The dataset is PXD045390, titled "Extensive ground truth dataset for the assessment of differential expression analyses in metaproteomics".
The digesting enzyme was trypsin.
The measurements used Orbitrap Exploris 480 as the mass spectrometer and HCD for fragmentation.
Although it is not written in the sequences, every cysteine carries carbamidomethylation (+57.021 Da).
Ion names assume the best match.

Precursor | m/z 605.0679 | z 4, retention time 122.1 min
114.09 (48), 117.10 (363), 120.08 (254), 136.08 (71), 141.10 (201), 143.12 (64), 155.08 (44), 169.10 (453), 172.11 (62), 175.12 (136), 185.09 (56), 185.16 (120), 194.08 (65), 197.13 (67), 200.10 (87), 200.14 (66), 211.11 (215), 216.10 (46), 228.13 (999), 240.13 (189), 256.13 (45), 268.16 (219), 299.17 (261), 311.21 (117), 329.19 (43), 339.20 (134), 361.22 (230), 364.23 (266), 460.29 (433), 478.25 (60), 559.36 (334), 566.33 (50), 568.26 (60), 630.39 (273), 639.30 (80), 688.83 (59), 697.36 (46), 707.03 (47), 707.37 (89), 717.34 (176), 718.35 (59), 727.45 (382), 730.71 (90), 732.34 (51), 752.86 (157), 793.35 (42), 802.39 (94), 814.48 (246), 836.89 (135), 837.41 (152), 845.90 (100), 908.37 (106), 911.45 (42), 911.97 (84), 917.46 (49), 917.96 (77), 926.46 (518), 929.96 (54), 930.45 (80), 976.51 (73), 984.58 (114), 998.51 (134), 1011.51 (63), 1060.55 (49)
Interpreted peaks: 175.12 (y1 +R), 361.22 (y3 +SV), 460.29 (y4 +V), 559.36 (y5 +V), 630.39 (y6 +A), 727.45 (y7 +P), 364.23 (y7++), 814.48 (y8 +S), 984.58 (y10 +AV), 926.46 (y18++), 1011.51 (y20++ +AV), 228.13 (b2 +VQ), 299.17 (b3 +A), 566.33 (b6 +PAV), 172.11 (y3-H2O++), 917.46 (y18-H2O++), 917.96 (y18-NH3++), 211.11 (b2-NH3), 200.14 (a2), 141.10 (internal AP-CO), 169.10 (internal AP), 185.09 (internal PS), 197.13 (internal VP), 200.10 (internal QA), 240.13 (internal APA), 256.13 (internal SPA), 268.16 (internal PAV), 339.20 (internal APAV), 120.08 (immonium F)
Top candidate: VQAPAVPSFANVVDAVSPAVVSVR with a calcium ion in place of two protons (+37.947 Da) (unlocalised)
P(correct): 90%